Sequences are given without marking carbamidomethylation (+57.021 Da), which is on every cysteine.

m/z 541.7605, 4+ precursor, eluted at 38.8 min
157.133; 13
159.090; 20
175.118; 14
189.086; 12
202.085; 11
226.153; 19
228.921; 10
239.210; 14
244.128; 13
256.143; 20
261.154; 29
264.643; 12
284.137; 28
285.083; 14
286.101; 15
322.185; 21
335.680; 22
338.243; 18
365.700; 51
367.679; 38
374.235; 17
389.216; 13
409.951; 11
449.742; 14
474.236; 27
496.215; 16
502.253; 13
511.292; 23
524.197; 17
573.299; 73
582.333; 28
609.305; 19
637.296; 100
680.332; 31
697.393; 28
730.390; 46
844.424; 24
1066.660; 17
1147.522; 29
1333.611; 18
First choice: KPTM(ox)YPPWDSTFDAHINK
How sure: 99%
Explained intensity: 63%
Protein match: Protein kinase C theta type (PRKCQ, Q04759)
Residues: 49-66
Taxon: Homo sapiens
Interpreted peaks:
637.30 → b5+
573.30 → b5-CH4SO+
367.68 → b6++
680.33 → y6-NH3+
1147.52 → y10+
261.15 → y2+
284.14 → int. PW
582.33 → y5+
474.24 → b4+
844.42 → y7+
511.29 → y4+
322.19 → int. AHI
159.09 → imm. W
256.14 → int. PW-CO
226.15 → b2+
609.31 → a5+
1333.61 → y11+
374.24 → y3+
496.22 → int. PPWD
244.13 → y2-NH3+
189.09 → int. ST

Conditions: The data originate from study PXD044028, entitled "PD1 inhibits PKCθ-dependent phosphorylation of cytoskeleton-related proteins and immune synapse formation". The sample under study is from Homo sapiens. Recorded for this sample: material: primary CD4 T cells; extract: anti-PKCθ immunoprecipitation. The enzyme used for digestion was trypsin.